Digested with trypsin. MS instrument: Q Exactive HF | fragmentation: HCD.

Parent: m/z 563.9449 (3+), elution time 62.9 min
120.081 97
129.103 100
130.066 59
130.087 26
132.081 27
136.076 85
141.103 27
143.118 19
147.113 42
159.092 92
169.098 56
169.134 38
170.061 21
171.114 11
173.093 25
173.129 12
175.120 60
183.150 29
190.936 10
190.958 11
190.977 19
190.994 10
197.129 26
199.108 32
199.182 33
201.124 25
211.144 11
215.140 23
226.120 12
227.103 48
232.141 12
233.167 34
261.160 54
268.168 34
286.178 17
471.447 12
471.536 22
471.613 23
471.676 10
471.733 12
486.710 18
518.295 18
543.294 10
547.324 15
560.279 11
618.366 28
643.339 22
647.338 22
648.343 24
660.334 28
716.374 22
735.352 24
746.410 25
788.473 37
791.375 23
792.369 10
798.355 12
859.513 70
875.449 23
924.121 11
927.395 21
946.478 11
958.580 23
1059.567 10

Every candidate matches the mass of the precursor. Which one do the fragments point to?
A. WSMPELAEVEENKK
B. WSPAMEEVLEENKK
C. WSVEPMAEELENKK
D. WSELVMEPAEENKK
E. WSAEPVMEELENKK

The peptide is WSMPELAEVEENKK (A). The counts of b and y ions that match are 8 for A, 4 for B, 2 for C, 3 for D and 3 for E.

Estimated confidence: 0.99
Peak assignments: 129.103 [y1-18], 130.087 [y1-17], 147.113 [y1], 159.092 [Imm-W], 518.295 [y4], 643.339 [y11(2+)], 647.338 [y5], 746.410 [y6], 875.449 [y7], 946.478 [y8], 1059.567 [y9]